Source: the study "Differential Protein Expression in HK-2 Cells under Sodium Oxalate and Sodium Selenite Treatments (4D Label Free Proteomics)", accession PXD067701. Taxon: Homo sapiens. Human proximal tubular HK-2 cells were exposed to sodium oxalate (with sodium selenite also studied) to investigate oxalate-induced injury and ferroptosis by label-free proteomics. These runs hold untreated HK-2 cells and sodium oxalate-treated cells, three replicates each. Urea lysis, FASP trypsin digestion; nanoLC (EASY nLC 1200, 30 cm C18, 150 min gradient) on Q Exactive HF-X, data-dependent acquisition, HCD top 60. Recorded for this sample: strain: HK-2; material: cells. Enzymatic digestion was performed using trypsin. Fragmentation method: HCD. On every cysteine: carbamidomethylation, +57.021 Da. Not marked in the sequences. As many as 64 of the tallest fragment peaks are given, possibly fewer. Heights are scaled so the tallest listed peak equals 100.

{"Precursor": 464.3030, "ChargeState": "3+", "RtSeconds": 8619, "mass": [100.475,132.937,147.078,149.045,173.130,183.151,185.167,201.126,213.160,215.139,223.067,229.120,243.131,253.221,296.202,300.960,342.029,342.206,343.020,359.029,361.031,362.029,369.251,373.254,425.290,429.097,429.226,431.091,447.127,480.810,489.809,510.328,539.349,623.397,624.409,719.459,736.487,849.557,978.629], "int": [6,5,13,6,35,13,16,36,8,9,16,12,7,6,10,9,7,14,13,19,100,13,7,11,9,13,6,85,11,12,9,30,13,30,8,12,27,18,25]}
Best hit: LSLVEIILHVVR
Confidence in the match: 0.99
Modifications: none
Monoisotopic mass: 1389.8708 Da
Error: +11.8 ppm
Matched intensity: 34%
Cleavages seen: 7 of 11
Protein: 26S proteasome non-ATPase regulatory subunit 13 (PSMD13, Q9UNM6)
Residues: 74-85
Protein's organism: Homo sapiens
Measured neutral mass: 1389.887 Da
Assignments:
173.130	a2
201.126	b2
296.202	b3-H2O
342.206	LVE internal
373.254	y3
425.290	y7++
480.810	y8-H2O++
489.809	y8++
539.349	y9++
623.397	y5
719.459	y6-NH3
736.487	y6
849.557	y7